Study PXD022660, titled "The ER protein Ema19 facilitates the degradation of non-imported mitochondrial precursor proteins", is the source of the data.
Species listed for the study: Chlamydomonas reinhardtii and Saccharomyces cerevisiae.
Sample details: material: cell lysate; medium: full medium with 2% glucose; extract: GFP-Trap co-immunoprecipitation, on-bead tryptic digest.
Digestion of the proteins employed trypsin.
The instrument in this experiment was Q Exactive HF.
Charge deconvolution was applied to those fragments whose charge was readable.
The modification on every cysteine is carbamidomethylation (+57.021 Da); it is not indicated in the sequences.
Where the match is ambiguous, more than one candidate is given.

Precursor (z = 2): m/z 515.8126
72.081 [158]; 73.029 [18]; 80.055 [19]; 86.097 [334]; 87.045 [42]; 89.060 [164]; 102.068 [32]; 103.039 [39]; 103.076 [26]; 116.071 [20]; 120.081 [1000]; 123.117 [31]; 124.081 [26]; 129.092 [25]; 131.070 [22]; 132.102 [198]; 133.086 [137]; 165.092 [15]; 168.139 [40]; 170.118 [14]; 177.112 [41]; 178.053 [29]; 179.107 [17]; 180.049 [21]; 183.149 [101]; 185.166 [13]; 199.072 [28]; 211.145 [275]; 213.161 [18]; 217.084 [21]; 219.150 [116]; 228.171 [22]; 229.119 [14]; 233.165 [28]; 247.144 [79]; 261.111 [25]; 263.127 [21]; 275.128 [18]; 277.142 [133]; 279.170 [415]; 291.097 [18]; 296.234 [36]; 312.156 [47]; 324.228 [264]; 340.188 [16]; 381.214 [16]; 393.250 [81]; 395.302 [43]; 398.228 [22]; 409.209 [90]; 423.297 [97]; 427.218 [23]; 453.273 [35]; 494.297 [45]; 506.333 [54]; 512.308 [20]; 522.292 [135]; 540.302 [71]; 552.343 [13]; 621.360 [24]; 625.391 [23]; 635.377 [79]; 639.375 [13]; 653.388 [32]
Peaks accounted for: 132.10 y1 +L, 279.17 y2 +F, 217.08 b2 +ES, 427.22 b4 +LP, 540.30 b5 +L, 653.39 b6 +I, 199.07 b2-H2O, 312.16 b3-H2O, 409.21 b4-H2O, 522.29 b5-H2O, 635.38 b6-H2O, 512.31 a5, 625.39 a6, 183.15 int. LP-CO, 185.17 int. IV-CO, 211.15 int. LP, 213.16 int. IV, 219.15 int. VF-CO, 247.14 int. VF, 324.23 int. LPL, 423.30 int. PLIV, 72.08 imm(V), 86.10 imm(L/I), 120.08 imm(F)
Candidates, best first:
1. ESLPLIVFL (very high)
PTMs: none; Chemical formula: C51H83N9O13; Mass error: -0.4 ppm; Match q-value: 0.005; Protein match: Small ribosomal subunit protein eS4B (RPS4B, P0CX36); Position in protein: 40-48; Peptide ends: one end was not made by the enzyme; Residues the ladder does not order: E1-S2, L3-P4